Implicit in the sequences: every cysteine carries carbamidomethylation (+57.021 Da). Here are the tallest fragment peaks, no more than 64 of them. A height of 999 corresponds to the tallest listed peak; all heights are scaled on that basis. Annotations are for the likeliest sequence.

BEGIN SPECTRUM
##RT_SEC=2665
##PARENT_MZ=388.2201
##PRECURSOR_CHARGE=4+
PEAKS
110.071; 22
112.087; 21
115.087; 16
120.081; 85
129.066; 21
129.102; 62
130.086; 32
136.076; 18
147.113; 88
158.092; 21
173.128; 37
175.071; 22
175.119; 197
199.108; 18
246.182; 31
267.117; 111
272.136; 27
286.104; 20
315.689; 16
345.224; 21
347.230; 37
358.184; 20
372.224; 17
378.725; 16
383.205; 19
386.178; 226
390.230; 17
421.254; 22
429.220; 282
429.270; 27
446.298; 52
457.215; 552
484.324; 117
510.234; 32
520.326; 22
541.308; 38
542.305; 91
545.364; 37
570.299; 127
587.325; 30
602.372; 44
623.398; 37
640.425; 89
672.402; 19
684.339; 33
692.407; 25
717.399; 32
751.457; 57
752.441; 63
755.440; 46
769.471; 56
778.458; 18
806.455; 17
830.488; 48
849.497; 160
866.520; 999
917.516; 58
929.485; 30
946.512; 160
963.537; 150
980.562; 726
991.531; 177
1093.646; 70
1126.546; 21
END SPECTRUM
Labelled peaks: 175.119 [y1 +R] | 484.324 [y4 +PVL] | 640.425 [y5 +R] | 769.471 [y6 +E] | 866.520 [y7 +P] | 980.562 [y8 +N] | 1093.646 [y9 +L] | 272.136 [b2 +RD] | 386.178 [b3 +N] | 457.215 [b4 +A] | 570.299 [b5 +L] | 684.339 [b6 +N] | 158.092 [y1-NH3] | 623.398 [y5-NH3] | 751.457 [y6-H2O] | 752.441 [y6-NH3] | 849.497 [y7-NH3] | 963.537 [y8-NH3] | 358.184 [a3] | 429.220 [a4] | 542.305 [a5] | 383.205 [int PER] | 692.407 [int PERPVL] | 112.087 [imm. R-NH3]
ID: RDNALNPERPVLR, 99%
Modified residues: none
Theoretical neutral mass: 1548.8485 Da
Intensity explained: 72%
Bond coverage: 9 of 12
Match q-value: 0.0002
Residues whose order the peaks leave open: R1-D2, P10-L12

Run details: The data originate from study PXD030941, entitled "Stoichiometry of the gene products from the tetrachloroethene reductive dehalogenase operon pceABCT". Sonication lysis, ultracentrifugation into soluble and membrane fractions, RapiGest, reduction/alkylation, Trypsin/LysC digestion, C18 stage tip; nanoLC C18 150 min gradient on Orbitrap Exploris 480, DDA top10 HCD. The enzyme used for digestion was trypsin. Measured on Orbitrap Exploris 480.